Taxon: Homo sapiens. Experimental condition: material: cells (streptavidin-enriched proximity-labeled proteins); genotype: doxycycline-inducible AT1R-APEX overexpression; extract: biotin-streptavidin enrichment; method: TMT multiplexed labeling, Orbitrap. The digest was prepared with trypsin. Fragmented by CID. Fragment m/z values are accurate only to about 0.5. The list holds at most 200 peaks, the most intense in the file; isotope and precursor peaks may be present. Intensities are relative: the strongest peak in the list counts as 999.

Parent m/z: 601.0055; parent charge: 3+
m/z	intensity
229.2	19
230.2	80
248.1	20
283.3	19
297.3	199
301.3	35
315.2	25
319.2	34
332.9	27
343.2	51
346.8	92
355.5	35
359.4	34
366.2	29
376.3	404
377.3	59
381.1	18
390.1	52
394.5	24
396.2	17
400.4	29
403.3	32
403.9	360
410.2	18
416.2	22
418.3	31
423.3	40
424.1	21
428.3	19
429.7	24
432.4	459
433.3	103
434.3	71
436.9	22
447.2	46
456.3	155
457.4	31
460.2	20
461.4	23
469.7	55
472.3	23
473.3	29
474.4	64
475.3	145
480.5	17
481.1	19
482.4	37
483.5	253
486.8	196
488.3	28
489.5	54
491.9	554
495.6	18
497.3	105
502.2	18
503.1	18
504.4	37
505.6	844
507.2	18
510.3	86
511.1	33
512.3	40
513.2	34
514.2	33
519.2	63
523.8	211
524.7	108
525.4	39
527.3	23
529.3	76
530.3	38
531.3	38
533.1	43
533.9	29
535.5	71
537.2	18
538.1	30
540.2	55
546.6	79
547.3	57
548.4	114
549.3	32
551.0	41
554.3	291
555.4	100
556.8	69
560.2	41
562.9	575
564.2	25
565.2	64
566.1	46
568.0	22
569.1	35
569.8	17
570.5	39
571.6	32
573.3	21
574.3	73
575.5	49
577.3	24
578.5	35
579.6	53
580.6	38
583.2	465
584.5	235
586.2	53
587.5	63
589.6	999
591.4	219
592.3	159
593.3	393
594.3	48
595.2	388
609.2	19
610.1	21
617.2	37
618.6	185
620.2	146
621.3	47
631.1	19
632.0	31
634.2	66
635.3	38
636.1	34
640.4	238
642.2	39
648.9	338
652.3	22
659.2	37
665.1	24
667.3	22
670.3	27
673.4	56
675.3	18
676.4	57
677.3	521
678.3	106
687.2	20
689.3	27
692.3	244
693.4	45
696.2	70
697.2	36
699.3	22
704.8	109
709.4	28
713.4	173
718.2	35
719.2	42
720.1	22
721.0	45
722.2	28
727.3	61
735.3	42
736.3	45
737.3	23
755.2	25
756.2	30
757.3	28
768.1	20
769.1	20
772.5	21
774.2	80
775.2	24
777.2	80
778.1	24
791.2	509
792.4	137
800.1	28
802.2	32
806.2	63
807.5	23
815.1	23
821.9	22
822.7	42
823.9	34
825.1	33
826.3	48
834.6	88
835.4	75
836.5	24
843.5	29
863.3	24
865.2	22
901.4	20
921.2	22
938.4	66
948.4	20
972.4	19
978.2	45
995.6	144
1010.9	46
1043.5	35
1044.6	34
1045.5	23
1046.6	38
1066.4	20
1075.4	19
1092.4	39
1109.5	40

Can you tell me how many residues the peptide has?
12 residues.

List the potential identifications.
(+229.16)-ILHVNGFNGDEK(+229.16), 99%

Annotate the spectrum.
297.3 -> b3++, 343.2 -> b1, 346.8 -> b4++, 376.3 -> y1, 377.3 -> y1 M+1, 403.9 -> b5++, 432.4 -> b6++, 456.3 -> b2, 457.4 -> b2 M+1, 505.6 -> b7++ or y2, 554.3 -> b8-NH3++ or b8-H2O++, 562.9 -> b8++, 591.4 -> b9++, 593.3 -> b3, 594.3 -> b3 M+1, 595.2 -> prec-H2O+++, 620.2 -> y3, 621.3 -> y3 M+1, 648.9 -> b10++, 677.3 -> y4, 678.3 -> y4 M+1, 692.3 -> b4, 693.4 -> b4 M+1, 704.8 -> b11-NH3++ or b11-H2O++, 713.4 -> b11++, 774.2 -> y5-NH3, 775.2 -> y5-NH3 M+1, 791.2 -> y5, 792.4 -> y5 M+1, 938.4 -> y6, 995.6 -> y7, 1109.5 -> y8

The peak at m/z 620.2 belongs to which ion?
At m/z 620.2 the ion is y3, which denotes the last 3 residues (DEK), charge 1+.

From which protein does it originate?
Isoform 3 of Guanine nucleotide-binding protein G(s) subunit alpha isoforms short (GNAS, P63092-3), residues 62 to 73.

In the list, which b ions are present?
b1, b2, b3, b4, b5, b6, b8, b9, b10 and b11.